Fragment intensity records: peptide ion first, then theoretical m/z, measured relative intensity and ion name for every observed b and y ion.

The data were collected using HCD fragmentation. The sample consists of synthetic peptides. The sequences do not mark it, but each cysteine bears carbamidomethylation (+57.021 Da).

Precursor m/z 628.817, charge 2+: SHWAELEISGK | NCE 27
(147.113,3)[y1]  (204.134,6)[y2]  (225.098,100)[b2]  (291.166,13)[y3]  (404.250,9)[y4]
(411.178,28)[b3]  (482.215,7)[b4]  (533.293,4)[y5]  (585.301,19)[y10++]  (646.377,7)[y6]
(724.341,4)[b6]  (775.420,11)[y7]  (846.457,40)[y8]  (853.384,9)[b7]  (966.468,5)[b8]
(1032.536,87)[y9]  (1053.500,2)[b9]

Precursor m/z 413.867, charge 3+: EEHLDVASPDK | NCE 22
(147.113,7)[y1]  (180.100,9)[y3++]  (223.616,14)[y4++]  (259.134,6)[y5++]  (262.140,9)[y2]
(308.669,2)[y6++]  (312.635,4)[b5++]  (359.193,66)[y3]  (362.169,4)[b6++]  (366.182,2)[y7++]
(396.151,2)[b3]  (397.688,4)[b7++]  (446.225,100)[y4]  (509.235,2)[b4]  (517.262,53)[y5]
(555.775,2)[y10++]  (616.330,4)[y6]  (624.262,27)[b5]  (723.331,26)[b6]  (731.357,2)[y7]
(794.368,8)[b7]  (881.400,1)[b8]

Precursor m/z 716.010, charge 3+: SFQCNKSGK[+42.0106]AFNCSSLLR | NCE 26
(175.119,26)[y1]  (235.108,29)[b2]  (288.203,8)[y2]  (363.166,7)[b3]  (368.195,9)[y6++]
(488.319,21)[y4]  (498.750,10)[y8++]  (540.251,9)[b9++]  (575.351,47)[y5]  (575.769,20)[b10++]
(649.303,7)[b11++]  (735.382,68)[y6]  (765.335,8)[b6]  (812.417,36)[y14++]  (849.425,100)[y7]
(892.433,95)[y15++]  (956.462,93)[y16++]  (996.493,76)[y8]  (1067.530,51)[y9]  (1079.494,12)[b9]
(1150.531,12)[b10]

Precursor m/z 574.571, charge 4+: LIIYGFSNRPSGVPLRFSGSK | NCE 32
(147.113,6)[y1]  (227.175,65)[b2]  (234.145,1)[y2]  (340.259,8)[b3]  (446.256,17)[y8++]
(525.267,1)[y5]  (530.290,3)[y15+++]  (579.313,11)[y16+++]  (598.320,58)[y17+++]  (616.343,3)[y12++]
(652.674,95)[y18+++]  (653.351,59)[b12++]  (681.368,1)[y6]  (690.369,48)[y19+++]  (694.394,1)[y13++]
(728.064,2)[y20+++]  (751.412,3)[b14++]  (794.931,18)[y15++]  (868.466,14)[y16++]  (891.505,15)[y8]
(896.976,100)[y17++]  (978.508,48)[y18++]

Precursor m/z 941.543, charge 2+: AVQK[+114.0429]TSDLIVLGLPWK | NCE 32
(147.113,5)[y1]  (171.113,10)[b2]  (299.171,16)[b3]  (333.192,11)[y2]  (430.245,100)[y3]
(541.309,9)[b4]  (543.329,9)[y4]  (600.350,33)[y5]  (671.392,8)[y12++]  (713.434,28)[y6]
(792.461,8)[y13++]  (812.503,29)[y7]  (925.587,16)[y8]  (957.500,9)[b8]  (1038.671,12)[y9]
(1070.584,8)[b9]  (1153.698,8)[y10]  (1169.652,7)[b10]  (1240.730,34)[y11]  (1282.737,10)[b11]
(1341.778,53)[y12]  (1583.916,12)[y13]

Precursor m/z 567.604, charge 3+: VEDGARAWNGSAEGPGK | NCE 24
(229.118,23)[b2]  (344.145,3)[b3]  (358.208,2)[y4]  (487.251,1)[y5]  (500.236,2)[b9++]
(528.747,1)[b10++]  (558.288,3)[y6]  (615.305,2)[y12++]  (645.320,2)[y7]  (650.823,2)[y13++]
(679.334,13)[y14++]  (702.342,5)[y8]  (736.847,100)[y15++]  (801.369,30)[y16++]  (816.385,2)[y9]

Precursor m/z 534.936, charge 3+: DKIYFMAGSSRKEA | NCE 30
(244.129,43)[b2]  (357.213,28)[b3]  (367.693,18)[y7++]  (399.696,2)[b6++]  (403.212,20)[y8++]
(468.732,24)[y9++]  (503.294,2)[y4]  (520.277,10)[b4]  (542.266,36)[y10++]  (590.326,9)[y5]
(623.798,100)[y11++]  (667.345,29)[b5]  (677.358,14)[y6]  (680.340,81)[y12++]  (692.856,5)[b12++]
(734.379,64)[y7]  (744.387,3)[y13++]  (798.385,14)[b6]  (805.416,61)[y8]  (936.457,23)[y9]
(1083.525,11)[y10]

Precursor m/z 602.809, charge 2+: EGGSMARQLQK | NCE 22
(147.113,63)[y1]  (244.093,12)[b3]  (275.171,30)[y2]  (388.255,12)[y3]  (481.266,8)[y8++]
(509.777,19)[y9++]  (529.756,44)[b10++]  (538.287,100)[y10++]  (672.415,11)[y5]  (743.452,16)[y6]
(817.362,13)[b8]  (930.446,53)[b9]  (1058.505,73)[b10]

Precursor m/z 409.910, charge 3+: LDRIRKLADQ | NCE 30
(147.076,21)[y1]  (229.118,1)[b2]  (262.103,3)[y2]  (327.706,3)[b5++]  (385.219,2)[b3]
(391.753,5)[b6++]  (448.295,6)[b7++]  (483.814,27)[b8++]  (541.327,100)[b9++]  (574.320,1)[y5]
(654.405,1)[b5]

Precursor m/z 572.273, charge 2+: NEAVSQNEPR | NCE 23
(244.093,64)[b2]  (272.172,22)[y2]  (315.130,65)[b3]  (365.678,2)[y6++]  (401.214,6)[y3]
(414.198,38)[b4]  (450.730,5)[y8++]  (501.230,4)[b5]  (515.257,15)[y4]  (629.289,2)[b6]
(643.316,11)[y5]  (730.348,100)[y6]  (743.332,1)[b7]  (829.416,47)[y7]  (872.374,7)[b8]
(900.453,56)[y8]

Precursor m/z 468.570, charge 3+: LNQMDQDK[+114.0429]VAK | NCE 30
(147.113,89)[y1]  (218.150,100)[y2]  (228.134,49)[b2]  (280.182,4)[y4++]  (317.218,60)[y3]
(337.695,3)[y5++]  (356.193,49)[b3]  (401.725,5)[y6++]  (459.238,13)[y7++]  (487.233,11)[b4]
(524.758,12)[y8++]  (544.245,3)[b8++]  (559.356,47)[y4]  (588.788,17)[y9++]  (593.780,4)[b9++]
(602.260,14)[b5]  (645.809,18)[y10++]  (674.383,72)[y5]  (802.442,25)[y6]  (845.346,4)[b7]
(917.469,57)[y7]  (1048.509,32)[y8]

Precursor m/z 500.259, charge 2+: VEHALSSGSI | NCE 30
(110.071,20)[imm H]  (132.102,100)[y1]  (219.134,60)[y2]  (229.118,9)[b2]  (276.155,6)[y3]
(366.177,30)[b3]  (434.712,9)[b9++]  (437.214,51)[b4]  (450.219,6)[y5]  (550.298,46)[b5]
(637.330,25)[b6]  (724.362,10)[b7]  (781.384,38)[b8]  (868.416,53)[b9]

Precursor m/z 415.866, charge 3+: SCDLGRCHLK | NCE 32
(147.113,52)[y1]  (248.070,22)[b2]  (260.197,31)[y2]  (363.097,9)[b3]  (385.708,31)[y6++]
(397.256,5)[y3]  (442.250,97)[y7++]  (493.700,2)[b8++]  (499.764,100)[y8++]  (557.286,5)[y4]
(579.779,51)[y9++]  (689.304,1)[b6]  (770.409,13)[y6]  (849.334,1)[b7]  (883.493,14)[y7]
(986.393,2)[b8]  (998.520,1)[y8]